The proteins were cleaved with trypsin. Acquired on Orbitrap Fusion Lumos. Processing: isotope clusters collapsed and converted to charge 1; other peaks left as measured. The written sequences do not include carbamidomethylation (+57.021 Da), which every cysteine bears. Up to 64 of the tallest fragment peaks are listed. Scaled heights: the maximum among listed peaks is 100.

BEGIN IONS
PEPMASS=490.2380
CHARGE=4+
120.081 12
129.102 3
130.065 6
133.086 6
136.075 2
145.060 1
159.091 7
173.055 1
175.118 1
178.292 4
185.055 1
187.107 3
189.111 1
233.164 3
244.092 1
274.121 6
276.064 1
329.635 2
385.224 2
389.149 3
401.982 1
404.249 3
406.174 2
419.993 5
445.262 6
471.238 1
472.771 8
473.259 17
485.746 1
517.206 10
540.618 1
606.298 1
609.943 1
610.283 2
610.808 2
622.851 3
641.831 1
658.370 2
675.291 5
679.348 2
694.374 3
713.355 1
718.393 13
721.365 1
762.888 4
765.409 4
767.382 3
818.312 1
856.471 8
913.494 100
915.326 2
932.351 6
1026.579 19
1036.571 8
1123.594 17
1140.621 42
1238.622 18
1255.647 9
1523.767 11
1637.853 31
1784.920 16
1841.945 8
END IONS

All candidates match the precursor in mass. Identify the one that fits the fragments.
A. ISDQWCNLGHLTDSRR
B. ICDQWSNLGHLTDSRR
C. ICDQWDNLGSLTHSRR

C, which is ICDQWDNLGSLTHSRR.

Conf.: confident, 99%
What each peak is: 145.060: int(GS), 159.091: Imm-W, 175.118: y1, 244.092: int(DQ), 274.121: b2, 276.064: int(CD), 385.224: y6^2, 389.149: b3, 517.206: b4, 721.365: y12^2, 818.312: b6, 856.471: y7, 913.494: y8, 915.326: b7-NH3, 932.351: b7, 1026.579: y9, 1123.594: y10-NH3, 1140.621: y10, 1238.622: y11-NH3, 1255.647: y11